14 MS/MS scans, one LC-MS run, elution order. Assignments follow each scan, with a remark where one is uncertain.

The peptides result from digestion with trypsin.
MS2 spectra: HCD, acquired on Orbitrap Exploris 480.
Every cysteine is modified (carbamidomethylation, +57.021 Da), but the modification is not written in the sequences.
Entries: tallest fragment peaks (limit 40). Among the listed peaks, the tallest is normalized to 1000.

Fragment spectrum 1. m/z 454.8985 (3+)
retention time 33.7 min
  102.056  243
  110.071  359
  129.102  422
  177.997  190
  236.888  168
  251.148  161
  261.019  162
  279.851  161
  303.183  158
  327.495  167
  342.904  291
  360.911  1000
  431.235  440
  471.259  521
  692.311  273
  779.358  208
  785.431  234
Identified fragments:
303.183 y2+ +QR
431.235 y3+ +Q
692.311 y6+ +GGM(+15.99)
779.358 y7+ +S
471.259 b4+
785.431 b8+
102.056 imm E
What it could be:
- KVNELSGGM(+15.99)QQR 99%
Formula: C54H95N19O20S; Monoisotopic mass: 1361.6721 Da

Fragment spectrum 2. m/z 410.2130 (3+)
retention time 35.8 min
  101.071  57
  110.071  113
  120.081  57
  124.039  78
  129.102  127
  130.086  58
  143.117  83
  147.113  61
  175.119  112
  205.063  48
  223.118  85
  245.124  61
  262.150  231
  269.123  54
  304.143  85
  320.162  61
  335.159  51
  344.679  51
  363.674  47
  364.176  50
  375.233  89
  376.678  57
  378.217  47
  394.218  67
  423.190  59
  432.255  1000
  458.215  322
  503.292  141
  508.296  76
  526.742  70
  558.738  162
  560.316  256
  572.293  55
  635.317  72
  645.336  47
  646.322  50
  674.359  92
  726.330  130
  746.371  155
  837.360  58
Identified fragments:
175.119 y1+ +R
262.150 y2+ +S
375.233 y3+ +L
432.255 y4+ +G
503.292 y5+ +A
560.316 y6+ +G
674.359 y7+ +N
304.143 b2+ +M(+15.99)R
458.215 b4+ +PG
335.159 b6++ +PN
726.330 b7+ +G
363.674 b7++
245.124 y2-NH3+
394.218 b4-CH4SO+
837.360 b9-NH3+
269.123 int. GPN
What it could be:
- M(+15.99)RPGPNGAGLSR 99%
Formula: C49H85N19O16S; Monoisotopic mass: 1227.6142 Da

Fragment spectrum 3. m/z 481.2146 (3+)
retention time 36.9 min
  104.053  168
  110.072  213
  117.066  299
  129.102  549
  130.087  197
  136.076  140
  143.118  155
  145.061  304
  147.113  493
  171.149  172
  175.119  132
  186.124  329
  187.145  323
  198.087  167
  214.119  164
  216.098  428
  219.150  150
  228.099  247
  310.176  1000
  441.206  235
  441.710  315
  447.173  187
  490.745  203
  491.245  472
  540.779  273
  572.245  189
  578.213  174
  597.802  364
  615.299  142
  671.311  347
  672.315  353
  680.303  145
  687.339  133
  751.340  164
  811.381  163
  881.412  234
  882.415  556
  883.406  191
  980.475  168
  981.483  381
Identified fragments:
175.119 y1+ +R
680.303 y6+
751.340 y7+ +A
447.173 b4+
578.213 b5+ +M
687.339 y7-CH4SO+
104.053 imm M
110.072 imm H
What it could be:
- DHGHMLATGM(+15.99)EAR 90%
Formula: C57H92N20O20S2; Monoisotopic mass: 1440.6238 Da

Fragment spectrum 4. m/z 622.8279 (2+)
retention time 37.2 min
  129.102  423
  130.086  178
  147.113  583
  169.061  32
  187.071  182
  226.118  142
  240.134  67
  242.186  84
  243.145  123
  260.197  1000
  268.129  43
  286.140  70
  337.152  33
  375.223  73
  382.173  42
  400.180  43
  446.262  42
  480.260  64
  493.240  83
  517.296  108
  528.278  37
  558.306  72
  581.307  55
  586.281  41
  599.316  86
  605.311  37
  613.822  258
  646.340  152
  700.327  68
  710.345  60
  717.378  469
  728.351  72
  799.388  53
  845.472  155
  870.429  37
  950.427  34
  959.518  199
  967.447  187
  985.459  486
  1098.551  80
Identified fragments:
147.113 y1+ +K
260.197 y2+ +I
375.223 y3+ +D
446.262 y4+ +A
517.296 y5+ +A
646.340 y6+ +E
717.378 y7+ +A
845.472 y8+ +K
959.518 y9+ +N
480.260 y9++
558.306 y11++ +GV
187.071 b2+ +EG
286.140 b3+ +V
400.180 b4+ +N
528.278 b5+ +K
599.316 b6+ +A
728.351 b7+ +E
799.388 b8+ +A
870.429 b9+ +A
985.459 b10+ +D
1098.551 b11+ +I
129.102 y1-H2O+
130.086 y1-NH3+
242.186 y2-H2O+
169.061 b2-H2O+
268.129 b3-H2O+
382.173 b4-H2O+
581.307 b6-H2O+
710.345 b7-H2O+
967.447 b10-H2O+
613.822 parent-H2O++
243.145 int. NK
What it could be:
- EGVNKAEAADIK 99%
Formula: C52H89N15O20; Monoisotopic mass: 1243.6408 Da

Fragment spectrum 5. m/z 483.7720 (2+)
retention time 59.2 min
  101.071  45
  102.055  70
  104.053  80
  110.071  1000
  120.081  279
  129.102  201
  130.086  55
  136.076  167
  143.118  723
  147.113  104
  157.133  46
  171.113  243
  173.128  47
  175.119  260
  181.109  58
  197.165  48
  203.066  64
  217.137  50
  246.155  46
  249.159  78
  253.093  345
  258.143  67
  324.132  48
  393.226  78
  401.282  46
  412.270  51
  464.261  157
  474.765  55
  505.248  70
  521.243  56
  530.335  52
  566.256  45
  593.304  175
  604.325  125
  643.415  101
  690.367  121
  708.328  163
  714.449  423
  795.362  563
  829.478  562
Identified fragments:
175.119 y1+ +R
401.282 y3+ +II
530.335 y4+ +E
643.415 y5+ +L
714.449 y6+ +A
829.478 y7+ +D
253.093 b2+ +HD
324.132 b3+ +A
566.256 b5+ +LE
474.765 parent-H2O++
102.055 imm E
110.071 imm H
What it could be:
- HDALEIIR 99%
Formula: C42H71N13O13; Monoisotopic mass: 965.5294 Da
Probably mixed in: GLSDEAFAR, 2+, precursor 483.24. Ions: b2+ 171.113, y2+ 246.155, b3+ 258.143, y3+ 393.226, y4+ 464.261, y5+ 593.304, y6+ 708.328, y7+ 795.362

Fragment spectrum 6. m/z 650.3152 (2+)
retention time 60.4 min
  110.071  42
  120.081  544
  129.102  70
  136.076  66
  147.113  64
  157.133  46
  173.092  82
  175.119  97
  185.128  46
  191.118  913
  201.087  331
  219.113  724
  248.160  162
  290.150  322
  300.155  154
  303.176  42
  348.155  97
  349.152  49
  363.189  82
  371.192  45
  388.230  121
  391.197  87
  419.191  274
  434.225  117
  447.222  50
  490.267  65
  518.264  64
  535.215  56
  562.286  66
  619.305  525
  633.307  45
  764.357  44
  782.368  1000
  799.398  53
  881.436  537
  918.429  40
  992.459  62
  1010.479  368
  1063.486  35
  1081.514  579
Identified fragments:
147.113 y1+ +K
248.160 y2+ +T
363.189 y3+ +D
434.225 y4+ +A
562.286 y5+ +Q
619.305 y6+ +G
782.368 y7+ +Y
881.436 y8+ +V
1010.479 y9+ +E
1081.514 y10+ +A
219.113 b2+ +AF
290.150 b3+ +A
419.191 b4+ +E
518.264 b5+ +V
129.102 y1-H2O+
764.357 y7-H2O+
191.118 a2+
391.197 a4+
490.267 a5+
173.092 int. AE-CO
201.087 int. AE
300.155 int. AEV
348.155 int. FAE
349.152 int. YGQ
447.222 int. FAEV
120.081 imm F
136.076 imm Y
What it could be:
- AFAEVYGQADTK 99%
Formula: C58H86N14O20; Monoisotopic mass: 1298.6143 Da

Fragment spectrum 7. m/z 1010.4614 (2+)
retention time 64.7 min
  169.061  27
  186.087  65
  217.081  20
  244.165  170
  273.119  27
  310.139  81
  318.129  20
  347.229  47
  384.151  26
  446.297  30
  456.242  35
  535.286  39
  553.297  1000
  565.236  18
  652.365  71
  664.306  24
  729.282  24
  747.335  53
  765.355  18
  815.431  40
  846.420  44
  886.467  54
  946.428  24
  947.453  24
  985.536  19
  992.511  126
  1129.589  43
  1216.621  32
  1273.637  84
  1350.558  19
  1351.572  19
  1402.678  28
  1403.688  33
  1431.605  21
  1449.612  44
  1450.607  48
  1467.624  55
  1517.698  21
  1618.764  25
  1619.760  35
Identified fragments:
244.165 y2+ +PK
456.242 y4+ +PD
553.297 y5+ +P
652.365 y6+ +V
815.431 y7+ +Y
886.467 y8+ +A
985.536 y9+ +V
1129.589 y11+ +GS
1216.621 y12+ +S
1273.637 y13+ +G
1402.678 y14+ +E
1517.698 y15+ +D
1618.764 y16+ +T
186.087 b2+ +GQ
273.119 b3+ +S
1467.624 b15+
535.286 y5-H2O+
169.061 b2-NH3+
384.151 b4-H2O+
1449.612 b15-H2O+
1450.607 b15-NH3+
217.081 int. SE
310.139 int. PPD
318.129 int. SET
1403.688 y14+ iso1
1619.760 y16+ iso1
What it could be:
- GQSETDEGSGSVAYVPPDPK 99%
Formula: C85H130N22O35; Monoisotopic mass: 2018.9069 Da

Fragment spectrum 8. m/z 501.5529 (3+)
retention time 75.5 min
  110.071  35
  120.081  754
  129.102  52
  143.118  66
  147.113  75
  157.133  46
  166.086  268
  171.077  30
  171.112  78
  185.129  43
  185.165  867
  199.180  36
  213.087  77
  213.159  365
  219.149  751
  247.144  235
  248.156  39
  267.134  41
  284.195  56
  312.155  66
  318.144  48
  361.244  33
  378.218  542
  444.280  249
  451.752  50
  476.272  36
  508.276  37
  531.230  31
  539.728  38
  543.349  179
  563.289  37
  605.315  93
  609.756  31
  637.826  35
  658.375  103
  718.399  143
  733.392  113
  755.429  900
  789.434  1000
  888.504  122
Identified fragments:
166.086 y1+ +F
267.134 y2+ +T
539.728 b10++
609.756 b12-H2O++
110.071 imm H
120.081 imm F
What it could be:
- DFHHGPWGSGASTF 60%
Probably mixed in: VFPDVPVTK, 2+, precursor 501.28. Ions: y1+ 147.113, b2+ 247.144, y4+ 444.280, y5+ 543.349, y6+ 658.375, y7+ 755.429

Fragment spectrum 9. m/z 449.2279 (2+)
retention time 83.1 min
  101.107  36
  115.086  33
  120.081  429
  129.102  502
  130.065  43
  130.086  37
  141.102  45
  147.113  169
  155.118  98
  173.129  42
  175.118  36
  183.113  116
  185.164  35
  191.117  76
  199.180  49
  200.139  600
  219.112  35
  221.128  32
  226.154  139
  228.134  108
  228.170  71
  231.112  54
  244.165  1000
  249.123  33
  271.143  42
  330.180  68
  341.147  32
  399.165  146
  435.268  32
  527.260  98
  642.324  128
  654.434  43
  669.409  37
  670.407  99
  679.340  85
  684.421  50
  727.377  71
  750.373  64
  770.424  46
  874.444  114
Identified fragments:
175.118 y1+ +R
435.268 y3+ +LF
679.340 y5+ +ED
750.373 y6+ +A
219.112 b2+ +FA
191.117 a2+
120.081 imm F
What it could be:
- FAEDLFR 95%
Formula: C42H60N10O12; Monoisotopic mass: 896.4392 Da

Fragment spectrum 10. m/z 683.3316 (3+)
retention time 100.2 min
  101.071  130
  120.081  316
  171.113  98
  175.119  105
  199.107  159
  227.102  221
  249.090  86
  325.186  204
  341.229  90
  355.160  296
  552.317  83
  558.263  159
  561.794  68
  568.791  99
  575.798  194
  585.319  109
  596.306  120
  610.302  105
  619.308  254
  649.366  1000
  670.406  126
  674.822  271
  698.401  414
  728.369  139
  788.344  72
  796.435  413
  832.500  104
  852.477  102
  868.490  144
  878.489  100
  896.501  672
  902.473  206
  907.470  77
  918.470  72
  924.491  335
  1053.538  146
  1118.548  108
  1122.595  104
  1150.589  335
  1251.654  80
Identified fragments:
175.119 y1+ +R
558.263 y5+
728.369 y7+ +GL
101.071 imm Q
120.081 imm F
What it could be:
- M(+15.99)GEGQVAVISGFQGLGPDNR 60%
Probably mixed in: AIRPM(+15.99)LPTPEQFPYTLR, 3+, precursor 682.70. Ions: b3+ 341.229, y4+ 552.317, b5+ 585.319, y5+ 649.366, b6+ 698.401, y6+ 796.435, b8+ 896.501, y7+ 924.491, y8+ 1053.538, b10+ 1122.595, y9+ 1150.589

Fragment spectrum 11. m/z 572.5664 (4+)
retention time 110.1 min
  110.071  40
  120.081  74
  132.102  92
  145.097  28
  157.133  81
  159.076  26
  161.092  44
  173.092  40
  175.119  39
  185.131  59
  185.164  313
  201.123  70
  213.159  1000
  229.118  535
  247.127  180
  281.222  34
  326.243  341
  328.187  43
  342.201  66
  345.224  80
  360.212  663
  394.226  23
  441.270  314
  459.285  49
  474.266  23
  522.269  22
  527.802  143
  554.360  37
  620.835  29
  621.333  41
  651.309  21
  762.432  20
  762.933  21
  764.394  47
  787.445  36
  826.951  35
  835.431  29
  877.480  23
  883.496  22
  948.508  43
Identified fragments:
175.119 y1+ +R
345.224 y3+ +GI
527.802 y9++
620.835 y11++ +AD
762.432 y14++ +LAV
826.951 y15++ +E
883.496 y16++ +L
185.131 b2+ +IA
522.269 b5+ +AEH
764.394 b7+ +LE
877.480 b8+ +L
948.508 b9+ +A
157.133 a2+
110.071 imm H
621.333 y11++ iso1
762.933 y14++ iso1
What it could be:
- IAAEHLELAVADPDRLLDGIR 90%
Formula: C100H167N29O32; Monoisotopic mass: 2286.2332 Da

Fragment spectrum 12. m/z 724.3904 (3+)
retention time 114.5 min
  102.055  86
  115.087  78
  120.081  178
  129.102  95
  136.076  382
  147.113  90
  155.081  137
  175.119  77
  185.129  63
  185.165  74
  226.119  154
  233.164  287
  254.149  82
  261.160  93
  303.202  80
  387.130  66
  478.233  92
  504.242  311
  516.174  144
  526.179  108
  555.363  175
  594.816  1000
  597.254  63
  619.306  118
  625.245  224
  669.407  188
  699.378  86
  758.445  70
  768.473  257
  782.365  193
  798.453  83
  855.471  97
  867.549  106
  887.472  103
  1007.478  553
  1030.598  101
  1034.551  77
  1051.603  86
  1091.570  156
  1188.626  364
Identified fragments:
147.113 y1+ +K
619.306 y6+
782.365 y7+ +Y
1007.478 y9+ +PQ
504.242 y9++
185.129 b2+ +IA
699.378 b7+
798.453 b8+ +V
855.471 b9+ +G
1051.603 b11+ +PV
129.102 y1-H2O+
254.149 int. VGP
102.055 imm E
136.076 imm Y
What it could be:
- IAGTAVWVGPVLPQYAEANSK 90%
Formula: C100H155N25O29; Monoisotopic mass: 2170.1423 Da
Probably mixed in: M(+15.99)CFAVPCEEYVVNPVLAR, 3+, precursor 724.01. Ions: y1+ 175.119, b4+ 526.179, y5+ 555.363, b5+ 625.245, y6+ 669.407, y7+ 768.473, y9+ 1030.598

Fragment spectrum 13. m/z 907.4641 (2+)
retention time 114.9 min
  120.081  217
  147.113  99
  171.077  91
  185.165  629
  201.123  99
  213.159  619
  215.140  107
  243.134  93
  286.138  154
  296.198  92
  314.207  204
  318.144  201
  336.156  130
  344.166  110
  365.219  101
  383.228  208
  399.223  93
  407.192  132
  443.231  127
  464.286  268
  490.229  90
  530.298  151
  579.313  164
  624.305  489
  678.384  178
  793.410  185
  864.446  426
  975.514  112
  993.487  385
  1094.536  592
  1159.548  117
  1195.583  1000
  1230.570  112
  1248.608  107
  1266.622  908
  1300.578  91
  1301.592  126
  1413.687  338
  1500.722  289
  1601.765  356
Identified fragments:
147.113 y1+ +K
464.286 y4+ +GFL
579.313 y5+ +D
678.384 y6+ +V
793.410 y7+ +D
864.446 y8+ +A
993.487 y9+ +E
1094.536 y10+ +T
1195.583 y11+ +T
1266.622 y12+ +A
1413.687 y13+ +F
1500.722 y14+ +S
1601.765 y15+ +T
213.159 b2+ +LV
314.207 b3+ +T
1248.608 y12-H2O+
296.198 b3-H2O+
383.228 b4-H2O+
530.298 b5-H2O+
185.165 a2+
201.123 int. VT
286.138 int. ADV
318.144 int. TSF-H2O
336.156 int. TSF
407.192 int. TSFA
120.081 imm F
What it could be:
- LVTSFATTEADVDGFLK 99%
Formula: C82H128N18O28; Monoisotopic mass: 1812.9145 Da

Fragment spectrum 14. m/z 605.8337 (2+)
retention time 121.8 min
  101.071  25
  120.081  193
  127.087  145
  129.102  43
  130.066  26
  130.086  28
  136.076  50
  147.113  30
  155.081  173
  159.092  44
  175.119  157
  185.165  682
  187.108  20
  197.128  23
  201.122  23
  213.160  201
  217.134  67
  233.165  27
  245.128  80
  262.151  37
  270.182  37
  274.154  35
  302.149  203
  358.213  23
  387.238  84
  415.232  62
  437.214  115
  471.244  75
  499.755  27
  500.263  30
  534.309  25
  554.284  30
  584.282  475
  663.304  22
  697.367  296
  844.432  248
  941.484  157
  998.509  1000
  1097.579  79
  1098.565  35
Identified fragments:
175.119 y1+ +R
437.214 y3+ +FD
584.282 y4+ +F
697.367 y5+ +I
844.432 y6+ +F
941.484 y7+ +P
471.244 y7++
998.509 y8+ +G
499.755 y8++
1097.579 y9+ +V
213.160 b2+ +LV
270.182 b3+ +G
185.165 a2+
127.087 int. GP-CO
155.081 int. GP
217.134 int. PF-CO
245.128 int. PF
302.149 int. GPF
358.213 int. PFI
415.232 int. GPFI
120.081 imm F
What it could be:
- LVGPFIFFDR 99%
Formula: C61H87N13O13; Monoisotopic mass: 1209.6546 Da